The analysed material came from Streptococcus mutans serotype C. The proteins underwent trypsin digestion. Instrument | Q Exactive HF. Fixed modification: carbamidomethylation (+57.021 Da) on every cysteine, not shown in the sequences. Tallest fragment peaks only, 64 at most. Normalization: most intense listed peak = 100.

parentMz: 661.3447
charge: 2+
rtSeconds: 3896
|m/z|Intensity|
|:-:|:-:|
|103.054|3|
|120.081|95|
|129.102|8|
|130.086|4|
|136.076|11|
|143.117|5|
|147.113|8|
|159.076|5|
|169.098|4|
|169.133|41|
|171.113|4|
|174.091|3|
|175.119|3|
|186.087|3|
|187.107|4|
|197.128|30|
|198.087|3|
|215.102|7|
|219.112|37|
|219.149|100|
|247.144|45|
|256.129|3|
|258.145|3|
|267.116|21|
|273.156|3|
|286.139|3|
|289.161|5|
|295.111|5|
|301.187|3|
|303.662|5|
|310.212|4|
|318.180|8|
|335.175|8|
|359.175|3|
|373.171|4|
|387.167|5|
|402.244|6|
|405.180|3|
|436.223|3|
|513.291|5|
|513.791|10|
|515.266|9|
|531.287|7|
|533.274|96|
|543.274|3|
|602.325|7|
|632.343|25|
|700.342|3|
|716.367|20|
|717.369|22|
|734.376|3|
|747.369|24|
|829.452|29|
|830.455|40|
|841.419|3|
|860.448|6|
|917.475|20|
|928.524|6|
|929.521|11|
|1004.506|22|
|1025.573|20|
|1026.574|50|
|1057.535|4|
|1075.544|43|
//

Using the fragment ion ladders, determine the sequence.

The uncharged mass of the precursor at m/z 661.3447 (2+) is 1320.675 Da.

y-ion ladder, read starting at the C-terminus, from H2O plus a proton (19.018):
y1 147.113: +128.095 = K
y3 335.175: +188.062 = a gap (could be G + M, or S + T, in either order)
y4 436.223: +101.048 = T
y5 533.274: +97.051 = P
y6 632.343: +99.069 = V
y7 747.369: +115.026 = D
y8 860.448: +113.079 = L/I
y9 917.475: +57.027 = G
y10 1004.506: +87.031 = S
y11 1075.544: +71.038 = A
From the last y ion to the intact peptide (MH+): 246.14 = a gap (could be F + V, in either order)

In the b series, reading runs from the N-terminus and begins at a proton (1.007):
b2 247.144: +246.137 = a gap (could be F + V, in either order)
b3 318.180: +71.036 = A

Combined: [246.137 Da]ASGLDVPT[188.062 Da]K. These steps give only the mass of each gap. Any L could be I.

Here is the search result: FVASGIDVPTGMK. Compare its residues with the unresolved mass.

246.137 Da is FV, whose residues add up to 246.137.
188.062 Da is GM, whose residues add up to 188.062.
The peptide's calculated mass is 1320.675 Da.

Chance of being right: 0.99
Explained peaks:
147.11	y1
335.18	y3
436.22	y4
533.27	y5
632.34	y6
747.37	y7
860.45	y8
917.48	y9
1004.51	y10
1075.54	y11
247.14	b2
318.18	b3
129.10	y1-H2O
130.09	y1-NH3
515.27	y5-H2O
1057.54	y11-H2O
219.15	a2
143.12	internal VA-CO
159.08	internal AS
169.13	internal VP-CO
171.11	internal VA
187.11	internal DV-CO
197.13	internal VP
215.10	internal DV
256.13	internal PTG
258.15	internal VAS
286.14	internal GID
373.17	internal SGID
387.17	internal PTGM
120.08	immonium F